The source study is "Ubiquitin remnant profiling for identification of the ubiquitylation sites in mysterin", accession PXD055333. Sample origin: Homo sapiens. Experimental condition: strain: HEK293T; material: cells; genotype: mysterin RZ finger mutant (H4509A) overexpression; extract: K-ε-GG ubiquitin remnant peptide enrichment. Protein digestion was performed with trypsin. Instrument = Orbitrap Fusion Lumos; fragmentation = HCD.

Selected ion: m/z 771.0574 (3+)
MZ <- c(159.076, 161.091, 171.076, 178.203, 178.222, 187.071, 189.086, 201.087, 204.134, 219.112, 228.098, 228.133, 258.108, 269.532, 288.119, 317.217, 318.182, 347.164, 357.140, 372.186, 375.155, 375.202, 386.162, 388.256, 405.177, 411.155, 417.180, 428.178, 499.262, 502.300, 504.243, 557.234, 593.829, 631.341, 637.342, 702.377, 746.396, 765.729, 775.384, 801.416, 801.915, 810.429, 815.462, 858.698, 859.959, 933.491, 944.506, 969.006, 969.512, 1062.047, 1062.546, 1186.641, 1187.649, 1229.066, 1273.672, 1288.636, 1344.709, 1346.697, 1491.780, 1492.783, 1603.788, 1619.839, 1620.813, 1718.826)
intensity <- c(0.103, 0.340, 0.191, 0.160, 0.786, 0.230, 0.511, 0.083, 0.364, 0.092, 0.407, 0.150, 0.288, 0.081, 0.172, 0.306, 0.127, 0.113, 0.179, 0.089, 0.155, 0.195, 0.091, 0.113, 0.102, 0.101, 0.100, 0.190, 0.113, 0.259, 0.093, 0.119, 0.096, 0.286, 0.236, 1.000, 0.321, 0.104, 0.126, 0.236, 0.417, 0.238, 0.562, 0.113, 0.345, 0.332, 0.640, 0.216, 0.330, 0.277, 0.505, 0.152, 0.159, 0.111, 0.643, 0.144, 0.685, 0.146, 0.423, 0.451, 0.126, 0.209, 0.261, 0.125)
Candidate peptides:
1. STGEAFVQFASK[GG]EIAENALGK 0.99
Calculated monoisotopic mass: 2310.1492 Da; Explained intensity: 82%; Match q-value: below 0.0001; Taxon: Homo sapiens; Neutral mass: 2310.150 Da; Order not shown by the fragments: S1-T2, G3-E4, G20-K21
Interpreted peaks: int TG 159.076, a2 161.091, b2-18 171.076, int GE 187.071, b2 189.086, int EA 201.087, y2 204.134, int AF 219.112, b3-18 228.098, int VQ 228.133, int GEA 258.108, int TGE 288.119, y3 317.217, int AFV 318.182, b4-18 357.140, int K[GG]E 372.186, b4 375.155, int FVQ 375.202, y4 388.256, int GEAF 405.177, b5-18 428.178, y5 502.300, y10^2 593.829, y6 631.341, y11^2 637.342, y7 702.377, y13^2 746.396, y14-18^2 801.416, y14-17^2 801.915, y14^2 810.429, y8 815.462, y15^2 859.959, y16^2 933.491, y9 944.506, y17^2 969.006, y17^2+i 969.512, y19^2 1062.047, y19^2+i 1062.546, y10 1186.641, y10+i 1187.649, y11 1273.672, y12 1344.709, y13 1491.780, y13+i 1492.783, y14 1619.839